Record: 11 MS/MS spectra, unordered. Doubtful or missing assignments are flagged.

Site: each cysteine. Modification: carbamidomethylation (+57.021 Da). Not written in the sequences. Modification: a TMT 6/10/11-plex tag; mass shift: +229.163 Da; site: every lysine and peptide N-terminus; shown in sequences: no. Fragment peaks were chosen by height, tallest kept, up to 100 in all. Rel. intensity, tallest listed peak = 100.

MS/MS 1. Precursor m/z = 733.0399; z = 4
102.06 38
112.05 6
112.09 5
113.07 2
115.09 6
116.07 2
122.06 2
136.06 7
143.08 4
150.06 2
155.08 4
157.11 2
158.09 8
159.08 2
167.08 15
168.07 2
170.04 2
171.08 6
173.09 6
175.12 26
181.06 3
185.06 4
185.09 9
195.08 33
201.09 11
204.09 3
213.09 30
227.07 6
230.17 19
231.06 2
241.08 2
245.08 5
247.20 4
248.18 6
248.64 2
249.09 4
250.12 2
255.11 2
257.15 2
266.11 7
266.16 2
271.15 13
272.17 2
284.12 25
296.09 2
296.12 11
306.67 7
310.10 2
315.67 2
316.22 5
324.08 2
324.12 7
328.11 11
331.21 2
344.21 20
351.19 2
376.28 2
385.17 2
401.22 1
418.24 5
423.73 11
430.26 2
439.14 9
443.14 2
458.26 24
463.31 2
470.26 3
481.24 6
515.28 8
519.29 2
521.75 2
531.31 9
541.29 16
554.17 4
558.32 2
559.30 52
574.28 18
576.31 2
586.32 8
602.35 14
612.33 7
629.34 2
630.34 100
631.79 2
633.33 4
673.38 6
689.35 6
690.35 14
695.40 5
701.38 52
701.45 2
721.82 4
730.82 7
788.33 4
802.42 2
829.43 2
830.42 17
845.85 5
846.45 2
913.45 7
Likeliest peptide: NNTAAET[Phospho]EDDES[Phospho]DGEDRGGGTSGVR selected as M+1 (confident)
Annotation: 102.06 = immonium E | 112.09 = immonium R-NH3 | 115.09 = int(AA-CO) | 143.08 = int(AA) | 155.08 = int(TA-H2O) | 157.11 = y1-H2O | 158.09 = y1-NH3 | 159.08 = int(GT) | 173.09 = int(TA) | 175.12 = y1 | 201.09 = int(AE) | 227.07 = int(ED-H2O) | 230.17 = tag ion | 231.06 = int(DD) | 245.08 = int(ED) | 271.15 = int(RGG) | 316.22 = a1 | 331.21 = y3 | 344.21 = b1 | 401.22 = y4-NH3 | 418.24 = y4 | 423.73 = y9++ | 430.26 = a2 | 458.26 = b2 | 481.24 = y10++ | 519.29 = y5 | 531.31 = a3 | 541.29 = b3-H2O | 559.30 = b3 | 574.28 = y12++ | 576.31 = y6 | 602.35 = a4 | 612.33 = b4-H2O | 630.34 = b4 | 631.79 = y13++ | 633.33 = y7 | 673.38 = a5 | 690.35 = y8 | 701.38 = b5 | 730.82 = y15-H3PO4++ | 788.33 = y16-H3PO4++ | 802.42 = a6 | 829.43 = y9-NH3 | 830.42 = b6 | 845.85 = y17-H3PO4++ | 846.45 = y9 | 913.45 = b7-H3PO4

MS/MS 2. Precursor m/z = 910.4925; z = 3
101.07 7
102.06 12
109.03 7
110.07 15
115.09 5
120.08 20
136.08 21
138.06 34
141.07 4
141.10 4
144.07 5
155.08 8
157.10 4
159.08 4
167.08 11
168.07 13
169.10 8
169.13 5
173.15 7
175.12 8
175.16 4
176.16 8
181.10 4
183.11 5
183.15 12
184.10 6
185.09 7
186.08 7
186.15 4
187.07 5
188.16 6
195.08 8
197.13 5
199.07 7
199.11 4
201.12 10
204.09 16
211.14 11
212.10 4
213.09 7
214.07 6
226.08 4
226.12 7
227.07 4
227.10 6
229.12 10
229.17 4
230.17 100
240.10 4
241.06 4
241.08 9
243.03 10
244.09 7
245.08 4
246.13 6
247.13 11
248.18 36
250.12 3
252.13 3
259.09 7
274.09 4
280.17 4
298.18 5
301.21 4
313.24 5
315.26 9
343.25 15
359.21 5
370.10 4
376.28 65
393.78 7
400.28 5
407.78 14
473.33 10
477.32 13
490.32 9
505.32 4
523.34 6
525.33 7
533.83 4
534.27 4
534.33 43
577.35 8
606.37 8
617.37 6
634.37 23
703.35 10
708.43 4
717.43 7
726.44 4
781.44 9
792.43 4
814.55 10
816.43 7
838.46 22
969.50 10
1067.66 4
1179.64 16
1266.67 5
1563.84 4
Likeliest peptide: unassigned

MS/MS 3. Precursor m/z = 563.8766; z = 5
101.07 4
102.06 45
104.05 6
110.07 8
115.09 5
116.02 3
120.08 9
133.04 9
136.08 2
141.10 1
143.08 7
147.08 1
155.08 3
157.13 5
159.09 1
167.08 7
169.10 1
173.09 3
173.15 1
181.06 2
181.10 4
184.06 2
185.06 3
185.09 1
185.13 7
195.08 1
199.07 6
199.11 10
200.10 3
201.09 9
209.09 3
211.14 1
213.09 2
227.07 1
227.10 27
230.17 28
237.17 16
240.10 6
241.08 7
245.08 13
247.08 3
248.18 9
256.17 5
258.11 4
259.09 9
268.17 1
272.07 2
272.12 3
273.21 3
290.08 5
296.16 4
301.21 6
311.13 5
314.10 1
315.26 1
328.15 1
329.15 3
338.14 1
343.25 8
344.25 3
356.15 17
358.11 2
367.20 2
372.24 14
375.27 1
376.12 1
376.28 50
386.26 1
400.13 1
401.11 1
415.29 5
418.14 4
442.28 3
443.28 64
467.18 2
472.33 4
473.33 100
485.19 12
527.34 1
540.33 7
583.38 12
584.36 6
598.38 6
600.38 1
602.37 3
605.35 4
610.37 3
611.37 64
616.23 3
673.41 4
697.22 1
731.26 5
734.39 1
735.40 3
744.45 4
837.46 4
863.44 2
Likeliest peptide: AAAPAPEEEMDECEQALAAEPK (confident)
Annotation: 101.07 = immonium Q | 102.06 = immonium E | 104.05 = immonium M | 115.09 = int(AA-CO) | 133.04 = immonium C(cam) | 141.10 = int(AP-CO) | 143.08 = int(AA) | 157.13 = int(AL-CO) | 169.10 = int(AP) | 173.09 = int(AE-CO) | 185.13 = int(AL) | 199.11 = int(PE-CO) | 200.10 = int(QA) | 201.09 = int(AE) | 209.09 = int(PE-H2O) | 227.07 = int(DE-H2O) | 227.10 = int(PE) | 230.17 = tag ion | 237.17 = y2++ | 240.10 = int(EQ-H2O) | 241.08 = int(EE-H2O) | 245.08 = int(DE) | 247.08 = int(MD) | 256.17 = int(ALA) | 258.11 = int(EQ) | 259.09 = int(EE) | 272.07 = int(EC-H2O) | 272.12 = int(AAE) | 273.21 = a1 | 290.08 = int(EC) | 301.21 = b1 | 311.13 = int(EQA-H2O) | 329.15 = int(EQA) | 338.14 = int(PEE-H2O) | 344.25 = a2 | 356.15 = int(PEE) | 358.11 = int(EMD-H2O) | 372.24 = b2 | 376.12 = int(EMD) | 376.28 = y1 | 400.13 = int(CEQ-H2O) | 415.29 = a3 | 418.14 = int(CEQ) | 443.28 = b3 | 473.33 = y2 | 485.19 = int(PEEE) | 540.33 = b4 | 583.38 = a5 | 584.36 = y3-H2O | 602.37 = y3 | 611.37 = b5 | 616.23 = int(PEEEM) | 673.41 = y4 | 731.26 = int(PEEEMD) | 744.45 = y5 | 837.46 = b7

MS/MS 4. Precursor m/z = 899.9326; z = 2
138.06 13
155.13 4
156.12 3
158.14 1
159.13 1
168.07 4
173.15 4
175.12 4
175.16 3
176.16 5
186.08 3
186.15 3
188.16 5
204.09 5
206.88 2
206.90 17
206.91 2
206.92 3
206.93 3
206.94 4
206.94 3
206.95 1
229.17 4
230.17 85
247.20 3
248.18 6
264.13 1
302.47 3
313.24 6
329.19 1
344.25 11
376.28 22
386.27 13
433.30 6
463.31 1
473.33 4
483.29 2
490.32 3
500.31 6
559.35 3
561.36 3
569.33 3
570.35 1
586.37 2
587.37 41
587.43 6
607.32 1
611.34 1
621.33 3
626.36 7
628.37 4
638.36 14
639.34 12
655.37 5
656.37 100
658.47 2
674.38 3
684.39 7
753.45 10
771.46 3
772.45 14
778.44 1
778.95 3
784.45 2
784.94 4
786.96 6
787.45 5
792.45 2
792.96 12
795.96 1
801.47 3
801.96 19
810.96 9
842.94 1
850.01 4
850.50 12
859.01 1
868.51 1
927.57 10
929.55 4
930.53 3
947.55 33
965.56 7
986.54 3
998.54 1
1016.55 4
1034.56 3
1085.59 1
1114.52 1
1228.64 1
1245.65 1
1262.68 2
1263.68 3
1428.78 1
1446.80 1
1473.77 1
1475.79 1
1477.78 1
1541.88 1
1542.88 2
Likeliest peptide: RNS[Phospho]S[Phospho]PPPSPNK (fairly confident)
Annotation: 230.17 = tag ion | 376.28 = y1 | 386.27 = b1 | 483.29 = y7++ | 490.32 = y2 | 500.31 = b2 | 569.33 = b3-H3PO4 | 570.35 = y3-NH3 | 587.37 = y3 | 753.45 = y5-H2O | 771.46 = y5 | 850.50 = y6-H2O | 868.51 = y6 | 947.55 = y7-H2O | 965.56 = y7 | 1034.56 = y8-H3PO4 | 1114.52 = b8-H3PO4

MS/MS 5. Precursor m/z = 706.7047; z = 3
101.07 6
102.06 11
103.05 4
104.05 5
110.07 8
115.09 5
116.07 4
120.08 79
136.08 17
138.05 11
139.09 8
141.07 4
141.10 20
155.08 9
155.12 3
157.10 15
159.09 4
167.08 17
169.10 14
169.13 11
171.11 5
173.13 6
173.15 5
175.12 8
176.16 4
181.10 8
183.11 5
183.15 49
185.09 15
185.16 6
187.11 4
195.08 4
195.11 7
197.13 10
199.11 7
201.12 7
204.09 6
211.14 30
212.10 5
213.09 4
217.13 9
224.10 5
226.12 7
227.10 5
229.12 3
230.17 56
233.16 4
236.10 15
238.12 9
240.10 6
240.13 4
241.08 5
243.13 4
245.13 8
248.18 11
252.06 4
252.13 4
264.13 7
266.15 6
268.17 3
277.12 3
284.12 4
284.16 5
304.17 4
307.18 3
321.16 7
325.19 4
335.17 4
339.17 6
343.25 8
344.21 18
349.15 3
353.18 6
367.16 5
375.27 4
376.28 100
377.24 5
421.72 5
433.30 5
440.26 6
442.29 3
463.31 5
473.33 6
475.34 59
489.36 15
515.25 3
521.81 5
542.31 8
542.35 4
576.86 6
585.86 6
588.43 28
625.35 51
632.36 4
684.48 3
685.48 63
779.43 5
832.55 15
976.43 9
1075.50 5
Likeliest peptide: NPTT[Phospho]PSS[Phospho]VIFPLVK (tentative) or NPTT[Phospho]PS[Phospho]SVIFPLVK (tentative)
Annotation, taking the likeliest candidate: 120.08 = immonium F | 230.17 = tag ion | 343.25 = y4++ | 344.21 = b1 | 376.28 = y1 | 475.34 = y2 | 542.31 = b3 | 588.43 = y3 | 625.35 = b4-H3PO4 | 685.48 = y4 | 832.55 = y5 | 976.43 = b7-H3PO4 | 1075.50 = b8-H3PO4

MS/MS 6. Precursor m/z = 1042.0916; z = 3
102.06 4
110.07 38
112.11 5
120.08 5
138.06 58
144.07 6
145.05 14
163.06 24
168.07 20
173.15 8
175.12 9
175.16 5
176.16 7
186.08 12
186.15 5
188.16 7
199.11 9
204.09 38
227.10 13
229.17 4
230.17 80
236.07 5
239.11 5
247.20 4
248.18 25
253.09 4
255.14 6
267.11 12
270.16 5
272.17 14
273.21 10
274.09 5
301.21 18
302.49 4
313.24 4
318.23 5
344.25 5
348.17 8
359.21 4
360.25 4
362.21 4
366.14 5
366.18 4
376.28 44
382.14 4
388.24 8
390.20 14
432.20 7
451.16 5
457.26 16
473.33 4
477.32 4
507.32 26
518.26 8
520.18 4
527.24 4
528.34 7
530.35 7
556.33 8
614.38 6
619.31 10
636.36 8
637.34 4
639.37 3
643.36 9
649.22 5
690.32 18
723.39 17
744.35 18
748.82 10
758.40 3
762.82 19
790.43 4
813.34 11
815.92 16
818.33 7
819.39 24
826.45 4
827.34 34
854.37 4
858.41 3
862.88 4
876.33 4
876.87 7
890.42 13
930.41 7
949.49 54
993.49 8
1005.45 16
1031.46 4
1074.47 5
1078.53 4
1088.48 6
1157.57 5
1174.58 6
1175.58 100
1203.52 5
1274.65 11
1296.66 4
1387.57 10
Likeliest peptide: CQTAEADS[Phospho]ES[Phospho]DHEVPEPESEMK selected as M+1 (confident)
Annotation: 102.06 = immonium E | 110.07 = immonium H | 230.17 = tag ion | 348.17 = int(HEV-H2O) | 366.18 = int(HEV) | 376.28 = y1 | 382.14 = int(DHE) | 390.20 = b1 | 507.32 = y2 | 518.26 = b2 | 619.31 = b3 | 636.36 = y3 | 723.39 = y4 | 819.39 = b5 | 876.33 = b13-H3PO4++ | 890.42 = b6 | 949.49 = y6 | 1005.45 = b7 | 1074.47 = b8-H3PO4 | 1078.53 = y7 | 1157.57 = y8-H2O | 1175.58 = y8 | 1203.52 = b9-H3PO4 | 1274.65 = y9

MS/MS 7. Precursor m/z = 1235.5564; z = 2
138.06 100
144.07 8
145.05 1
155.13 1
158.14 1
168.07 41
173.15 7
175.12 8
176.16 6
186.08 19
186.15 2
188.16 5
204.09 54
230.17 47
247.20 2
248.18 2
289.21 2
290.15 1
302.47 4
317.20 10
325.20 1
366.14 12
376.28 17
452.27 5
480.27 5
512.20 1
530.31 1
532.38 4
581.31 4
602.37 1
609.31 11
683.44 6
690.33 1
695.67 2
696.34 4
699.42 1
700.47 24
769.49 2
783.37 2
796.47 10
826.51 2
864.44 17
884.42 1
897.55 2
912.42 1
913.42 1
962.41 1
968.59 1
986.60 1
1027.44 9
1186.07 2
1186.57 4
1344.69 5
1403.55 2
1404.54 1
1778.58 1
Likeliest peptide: unassigned

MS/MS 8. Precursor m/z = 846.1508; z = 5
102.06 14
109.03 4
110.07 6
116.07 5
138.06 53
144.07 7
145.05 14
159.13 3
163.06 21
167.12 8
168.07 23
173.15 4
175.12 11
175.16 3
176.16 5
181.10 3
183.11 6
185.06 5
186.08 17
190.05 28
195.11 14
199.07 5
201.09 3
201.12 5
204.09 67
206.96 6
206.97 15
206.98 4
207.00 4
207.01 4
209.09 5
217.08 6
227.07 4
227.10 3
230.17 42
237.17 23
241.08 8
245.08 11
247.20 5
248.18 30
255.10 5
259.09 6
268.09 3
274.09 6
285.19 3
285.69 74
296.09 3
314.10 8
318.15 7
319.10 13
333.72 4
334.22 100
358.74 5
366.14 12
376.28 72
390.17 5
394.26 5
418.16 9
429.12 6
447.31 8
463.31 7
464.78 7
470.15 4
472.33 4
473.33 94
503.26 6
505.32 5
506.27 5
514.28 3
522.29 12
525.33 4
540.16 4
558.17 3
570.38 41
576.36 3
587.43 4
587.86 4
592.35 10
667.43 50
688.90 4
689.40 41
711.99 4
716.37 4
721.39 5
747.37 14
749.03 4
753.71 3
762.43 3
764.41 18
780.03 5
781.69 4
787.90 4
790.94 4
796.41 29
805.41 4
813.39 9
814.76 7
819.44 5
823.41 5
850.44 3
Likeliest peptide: no confident match

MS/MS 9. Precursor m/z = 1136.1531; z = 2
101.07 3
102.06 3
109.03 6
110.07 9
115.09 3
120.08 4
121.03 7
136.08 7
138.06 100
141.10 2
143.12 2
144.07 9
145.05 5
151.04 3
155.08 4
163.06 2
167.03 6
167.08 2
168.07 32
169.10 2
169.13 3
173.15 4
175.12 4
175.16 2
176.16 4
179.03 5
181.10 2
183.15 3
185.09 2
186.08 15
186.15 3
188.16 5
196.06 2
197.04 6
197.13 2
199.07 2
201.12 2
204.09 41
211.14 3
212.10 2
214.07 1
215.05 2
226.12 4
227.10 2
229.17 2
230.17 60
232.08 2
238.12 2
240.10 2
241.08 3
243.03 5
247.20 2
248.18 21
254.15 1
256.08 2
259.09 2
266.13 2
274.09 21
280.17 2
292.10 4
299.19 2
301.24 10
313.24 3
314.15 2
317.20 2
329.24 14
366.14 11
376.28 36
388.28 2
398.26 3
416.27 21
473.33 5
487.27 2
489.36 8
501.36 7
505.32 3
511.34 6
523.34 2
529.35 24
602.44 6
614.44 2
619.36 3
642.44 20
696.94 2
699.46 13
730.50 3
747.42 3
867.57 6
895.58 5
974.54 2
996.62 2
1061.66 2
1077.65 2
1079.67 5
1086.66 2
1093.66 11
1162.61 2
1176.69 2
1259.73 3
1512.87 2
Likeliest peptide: not identified

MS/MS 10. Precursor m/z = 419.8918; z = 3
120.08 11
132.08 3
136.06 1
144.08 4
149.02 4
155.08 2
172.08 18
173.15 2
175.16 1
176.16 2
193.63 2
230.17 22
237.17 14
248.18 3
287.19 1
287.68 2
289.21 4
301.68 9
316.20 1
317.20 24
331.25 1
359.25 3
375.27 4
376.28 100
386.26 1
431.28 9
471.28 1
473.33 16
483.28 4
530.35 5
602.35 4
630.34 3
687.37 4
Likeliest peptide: SPS[Phospho]FGPK (fairly confident) or S[Phospho]PSFGPK (doubtful)
Annotation, taking the likeliest candidate: 120.08 = immonium F | 155.08 = int(GP) | 230.17 = tag ion | 237.17 = y2++ | 289.21 = a1 | 317.20 = b1 | 359.25 = y1-NH3 | 376.28 = y1 | 386.26 = a2 | 473.33 = y2 | 483.28 = b3-H3PO4 | 530.35 = y3 | 630.34 = b4-H3PO4 | 687.37 = b5-H3PO4

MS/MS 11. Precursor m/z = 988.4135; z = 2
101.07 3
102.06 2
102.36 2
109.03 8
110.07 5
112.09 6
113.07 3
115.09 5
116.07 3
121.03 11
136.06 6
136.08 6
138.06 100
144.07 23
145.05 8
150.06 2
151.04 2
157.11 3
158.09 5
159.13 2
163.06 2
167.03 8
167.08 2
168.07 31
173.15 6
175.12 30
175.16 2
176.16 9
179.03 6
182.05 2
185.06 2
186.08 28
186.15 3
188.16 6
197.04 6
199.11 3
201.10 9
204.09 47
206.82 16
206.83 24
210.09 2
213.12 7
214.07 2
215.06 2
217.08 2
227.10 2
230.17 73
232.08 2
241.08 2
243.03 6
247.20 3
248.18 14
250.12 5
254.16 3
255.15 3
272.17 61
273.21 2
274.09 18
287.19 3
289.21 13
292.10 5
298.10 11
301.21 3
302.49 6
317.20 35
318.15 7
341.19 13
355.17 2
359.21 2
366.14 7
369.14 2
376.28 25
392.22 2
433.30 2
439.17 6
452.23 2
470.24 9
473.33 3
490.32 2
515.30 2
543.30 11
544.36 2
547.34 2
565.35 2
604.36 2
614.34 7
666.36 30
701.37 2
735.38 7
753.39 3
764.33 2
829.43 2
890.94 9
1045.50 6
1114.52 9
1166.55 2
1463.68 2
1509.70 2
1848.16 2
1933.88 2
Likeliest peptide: SPEASQTDS[Phospho]PVES[Phospho]PR (fairly confident) or SPEASQT[Phospho]DSPVES[Phospho]PR (doubtful)
Annotation, taking the likeliest candidate: 101.07 = immonium Q | 102.06 = immonium E | 112.09 = immonium R-NH3 | 157.11 = y1-H2O | 158.09 = y1-NH3 | 175.12 = y1 | 230.17 = tag ion | 254.16 = y2-H2O | 255.15 = y2-NH3 | 272.17 = y2 | 289.21 = a1 | 317.20 = b1 | 341.19 = y3-H3PO4 | 439.17 = y3 | 470.24 = y4-H3PO4 | 515.30 = a3 | 543.30 = b3 | 614.34 = b4 | 666.36 = y6-H3PO4 | 701.37 = b5 | 764.33 = y6 | 829.43 = b6 | 1045.50 = b8 | 1114.52 = b9-H3PO4

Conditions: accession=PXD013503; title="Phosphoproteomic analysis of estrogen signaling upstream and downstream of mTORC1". Sampled organism(s): Homo sapiens. Recorded on Q Exactive.